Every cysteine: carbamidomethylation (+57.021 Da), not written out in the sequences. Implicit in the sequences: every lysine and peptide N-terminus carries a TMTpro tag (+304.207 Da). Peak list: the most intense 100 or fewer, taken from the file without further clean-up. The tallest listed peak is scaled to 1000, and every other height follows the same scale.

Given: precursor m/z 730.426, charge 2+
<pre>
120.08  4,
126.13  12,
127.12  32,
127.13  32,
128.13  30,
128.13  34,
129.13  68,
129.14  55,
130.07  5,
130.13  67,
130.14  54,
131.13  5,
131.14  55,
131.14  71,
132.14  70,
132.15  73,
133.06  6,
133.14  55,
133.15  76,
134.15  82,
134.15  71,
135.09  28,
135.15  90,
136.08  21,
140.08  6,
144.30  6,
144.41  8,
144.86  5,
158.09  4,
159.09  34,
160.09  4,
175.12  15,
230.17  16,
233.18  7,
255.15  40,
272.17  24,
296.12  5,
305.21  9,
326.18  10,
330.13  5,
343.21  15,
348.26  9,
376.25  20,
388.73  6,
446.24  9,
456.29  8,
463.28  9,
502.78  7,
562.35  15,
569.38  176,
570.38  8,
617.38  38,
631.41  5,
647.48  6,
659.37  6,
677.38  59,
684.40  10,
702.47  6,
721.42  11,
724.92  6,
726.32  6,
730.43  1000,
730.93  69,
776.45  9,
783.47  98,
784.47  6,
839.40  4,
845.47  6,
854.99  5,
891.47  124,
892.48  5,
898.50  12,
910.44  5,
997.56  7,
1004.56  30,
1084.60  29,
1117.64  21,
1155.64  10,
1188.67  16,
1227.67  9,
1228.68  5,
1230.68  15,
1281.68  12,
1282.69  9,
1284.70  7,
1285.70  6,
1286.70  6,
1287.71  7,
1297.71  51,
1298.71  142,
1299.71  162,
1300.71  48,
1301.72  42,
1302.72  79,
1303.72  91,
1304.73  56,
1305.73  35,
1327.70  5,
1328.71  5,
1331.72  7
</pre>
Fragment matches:
m/z 175.12: y1
m/z 272.17: y2
m/z 343.21: y3
m/z 456.29: y4
m/z 569.38: y5
m/z 684.40: y6
m/z 783.47: y7
m/z 898.50: y8
m/z 1084.60: y10
m/z 376.25: b1
m/z 463.28: b2
m/z 562.35: b3
m/z 677.38: b4
m/z 776.45: b5
m/z 891.47: b6
m/z 1004.56: b7
m/z 1117.64: b8
m/z 1188.67: b9
m/z 158.09: y1-NH3
m/z 255.15: y2-NH3
m/z 326.18: y3-NH3
m/z 659.37: b4-H2O
m/z 348.26: a1
m/z 721.42: prec-H2O^2+
m/z 730.43: prec^2+
m/z 330.13: int. DVD
m/z 305.21: whole tag
m/z 126.13: tag reporter
m/z 127.12: tag reporter
m/z 127.13: tag reporter
m/z 128.13: tag reporter
m/z 128.13: tag reporter
m/z 129.13: tag reporter
m/z 129.14: tag reporter
m/z 130.13: tag reporter
m/z 130.14: tag reporter
m/z 131.13: tag reporter
m/z 131.14: tag reporter
m/z 131.14: tag reporter
m/z 132.14: tag reporter
m/z 132.15: tag reporter
m/z 133.14: tag reporter
m/z 133.15: tag reporter
m/z 134.15: tag reporter
m/z 134.15: tag reporter
m/z 135.15: tag reporter
m/z 570.38: y5 M+1
m/z 730.93: prec^2+ M+1
m/z 784.47: y7 M+1
m/z 892.48: b6 M+1
Ranking:
  ASVDVDLLAPR [near certain]
PTMs: only the fixed ones | Formula: C58[13C]7H111N15[15N]2O20 | Monoisotopic mass: 1458.8367 Da | Explained intensity: 73% | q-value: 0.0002 | Source protein: Phospholipid phosphatase-related protein type 3 (Plppr3, Q7TPB0) | Measured neutral mass: 1458.837 Da | Stretches of unproven order: none

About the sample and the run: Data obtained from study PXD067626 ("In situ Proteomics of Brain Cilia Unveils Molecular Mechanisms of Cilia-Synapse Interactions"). The sample comes from Mus musculus. Proximity biotinylation with an Arl13b-TurboID knock-in mouse was used to map the proteome of primary cilia in brain and compare it with kidney cilia. Streptavidin-enriched biotinylated proteins from TurboID and control tissues were quantified by multiplexed TMTpro proteomics after high-pH fractionation. Sample conditions: extract: streptavidin-enriched biotinylated proteins; fraction: fraction 5. Proteins were cut into peptides with trypsin. Frag. method: HCD.